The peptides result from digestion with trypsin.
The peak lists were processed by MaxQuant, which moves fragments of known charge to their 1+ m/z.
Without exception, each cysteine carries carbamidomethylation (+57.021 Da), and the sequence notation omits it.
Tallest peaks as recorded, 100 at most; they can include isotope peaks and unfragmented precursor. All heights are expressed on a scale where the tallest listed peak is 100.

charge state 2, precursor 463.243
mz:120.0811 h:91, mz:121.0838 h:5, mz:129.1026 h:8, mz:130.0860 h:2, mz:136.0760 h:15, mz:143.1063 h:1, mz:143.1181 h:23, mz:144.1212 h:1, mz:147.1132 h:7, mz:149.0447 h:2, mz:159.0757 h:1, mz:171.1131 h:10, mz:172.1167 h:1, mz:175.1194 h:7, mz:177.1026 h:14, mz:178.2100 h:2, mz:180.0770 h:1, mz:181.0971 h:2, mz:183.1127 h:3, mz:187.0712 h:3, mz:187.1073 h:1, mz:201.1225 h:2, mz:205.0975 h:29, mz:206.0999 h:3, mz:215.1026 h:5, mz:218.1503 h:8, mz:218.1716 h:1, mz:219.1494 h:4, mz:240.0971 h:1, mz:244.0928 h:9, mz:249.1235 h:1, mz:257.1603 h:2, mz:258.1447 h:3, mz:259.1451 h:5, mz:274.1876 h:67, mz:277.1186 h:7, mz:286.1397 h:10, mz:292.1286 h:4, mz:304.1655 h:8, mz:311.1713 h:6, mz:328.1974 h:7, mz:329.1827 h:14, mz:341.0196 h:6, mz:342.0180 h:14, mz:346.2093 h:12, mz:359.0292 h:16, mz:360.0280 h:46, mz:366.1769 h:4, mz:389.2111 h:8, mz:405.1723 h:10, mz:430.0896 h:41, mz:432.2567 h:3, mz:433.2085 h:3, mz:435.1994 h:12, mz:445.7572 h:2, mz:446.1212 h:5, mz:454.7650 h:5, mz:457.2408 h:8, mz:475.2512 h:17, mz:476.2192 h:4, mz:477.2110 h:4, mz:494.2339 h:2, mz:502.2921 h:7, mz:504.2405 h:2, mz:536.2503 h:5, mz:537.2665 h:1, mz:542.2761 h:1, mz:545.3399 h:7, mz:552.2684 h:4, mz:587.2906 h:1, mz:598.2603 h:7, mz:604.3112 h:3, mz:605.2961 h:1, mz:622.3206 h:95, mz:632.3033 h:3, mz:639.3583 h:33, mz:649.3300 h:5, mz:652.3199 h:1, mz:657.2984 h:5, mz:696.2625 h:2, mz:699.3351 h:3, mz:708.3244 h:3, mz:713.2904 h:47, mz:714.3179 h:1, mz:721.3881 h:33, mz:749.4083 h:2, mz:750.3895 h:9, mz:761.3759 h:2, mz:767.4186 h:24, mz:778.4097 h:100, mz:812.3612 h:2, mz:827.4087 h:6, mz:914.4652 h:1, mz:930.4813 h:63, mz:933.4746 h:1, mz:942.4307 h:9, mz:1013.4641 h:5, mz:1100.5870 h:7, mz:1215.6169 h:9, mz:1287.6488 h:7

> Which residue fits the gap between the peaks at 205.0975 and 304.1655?
Gap 99.0680: valine (V), residue mass 99.0684.

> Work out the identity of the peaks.
147.1132: y1 +K
218.1503: y2 +A
346.2093: y3 +Q
475.2512: y4 +E
622.3206: y5 +F
721.3881: y6 +V
778.4097: y7 +G
205.0975: b2 +FG
304.1655: b3 +V
129.1026: y1-H2O
130.0860: y1-NH3
201.1225: y2-NH3
328.1974: y3-H2O
329.1827: y3-NH3
457.2408: y4-H2O
604.3112: y5-H2O
605.2961: y5-NH3
177.1026: a2
433.2085: int. GVFE
120.0811: imm F
121.0838: imm F 13C
206.0999: b2 13C

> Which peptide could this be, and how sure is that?
FGVFEQAK (99%)